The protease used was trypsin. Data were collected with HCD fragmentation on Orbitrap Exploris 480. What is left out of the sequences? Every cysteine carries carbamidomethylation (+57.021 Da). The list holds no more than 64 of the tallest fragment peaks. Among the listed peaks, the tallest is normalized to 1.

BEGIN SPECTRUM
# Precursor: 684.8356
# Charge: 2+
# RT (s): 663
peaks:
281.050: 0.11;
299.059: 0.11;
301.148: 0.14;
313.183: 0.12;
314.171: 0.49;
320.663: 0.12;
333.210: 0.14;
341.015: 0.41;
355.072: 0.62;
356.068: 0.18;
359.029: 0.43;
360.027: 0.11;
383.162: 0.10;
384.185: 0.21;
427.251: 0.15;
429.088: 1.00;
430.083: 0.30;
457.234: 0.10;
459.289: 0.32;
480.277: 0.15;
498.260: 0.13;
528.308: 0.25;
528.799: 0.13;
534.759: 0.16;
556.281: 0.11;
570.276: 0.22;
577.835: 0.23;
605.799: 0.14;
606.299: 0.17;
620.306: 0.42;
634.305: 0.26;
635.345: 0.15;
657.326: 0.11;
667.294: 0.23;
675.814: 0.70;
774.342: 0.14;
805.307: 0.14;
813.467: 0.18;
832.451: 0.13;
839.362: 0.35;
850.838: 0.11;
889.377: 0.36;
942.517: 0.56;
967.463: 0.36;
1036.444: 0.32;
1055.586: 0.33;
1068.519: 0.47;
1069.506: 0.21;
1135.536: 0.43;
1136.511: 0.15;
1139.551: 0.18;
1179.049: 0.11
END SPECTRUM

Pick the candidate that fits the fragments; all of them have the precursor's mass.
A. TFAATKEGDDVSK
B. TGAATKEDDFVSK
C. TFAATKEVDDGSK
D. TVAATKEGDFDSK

Best fit: B

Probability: 99%
Fragment matches: 301.148: b4; 333.210: y3; 384.185: b5-18; 480.277: y4; 534.759: y9^2; 570.276: y10^2; 605.799: y11^2; 606.299: y11^2+i; 634.305: y12^2; 675.814: precursor-18^2; 839.362: y7; 889.377: b9; 967.463: y8; 1036.444: b10; 1068.519: y9; 1139.551: y10